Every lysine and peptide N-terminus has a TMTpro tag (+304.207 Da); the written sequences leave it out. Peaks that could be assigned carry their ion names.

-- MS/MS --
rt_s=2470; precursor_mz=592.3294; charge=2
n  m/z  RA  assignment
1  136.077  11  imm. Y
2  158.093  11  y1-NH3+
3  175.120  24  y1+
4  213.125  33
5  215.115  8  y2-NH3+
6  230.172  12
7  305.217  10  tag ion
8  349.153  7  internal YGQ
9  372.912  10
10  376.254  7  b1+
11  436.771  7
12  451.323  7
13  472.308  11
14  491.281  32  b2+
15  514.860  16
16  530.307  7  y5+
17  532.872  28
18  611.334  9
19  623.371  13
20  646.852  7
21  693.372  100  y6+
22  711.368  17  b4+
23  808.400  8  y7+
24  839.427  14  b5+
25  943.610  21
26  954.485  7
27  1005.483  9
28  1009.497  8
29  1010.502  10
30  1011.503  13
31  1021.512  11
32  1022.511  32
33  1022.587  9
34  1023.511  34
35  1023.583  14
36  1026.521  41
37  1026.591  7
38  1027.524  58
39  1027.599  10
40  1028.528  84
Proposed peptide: ADYGQLGR (prob. 0.99)
Modified residues: only the fixed ones; Molecular formula: C45[13C]7H83N13[15N]2O16; Mass error: +10.5 ppm; Share of listed intensity explained: 33%; Cleavages seen: 6 of 7; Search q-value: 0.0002; Protein match: Secretion-regulating guanine nucleotide exchange factor (Sergef, Q80YD6); Position in protein: 292-299

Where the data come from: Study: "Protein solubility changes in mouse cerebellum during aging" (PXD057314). The biological material was derived from Mus musculus. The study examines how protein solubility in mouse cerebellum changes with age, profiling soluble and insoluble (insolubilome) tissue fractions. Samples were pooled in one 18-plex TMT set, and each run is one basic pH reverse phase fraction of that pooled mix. Recorded for this sample: run type: fraction series; material: cerebellum; fraction: 54. Digestion protease: trypsin. Mass spectrometer Orbitrap Exploris 480, fragmentation HCD.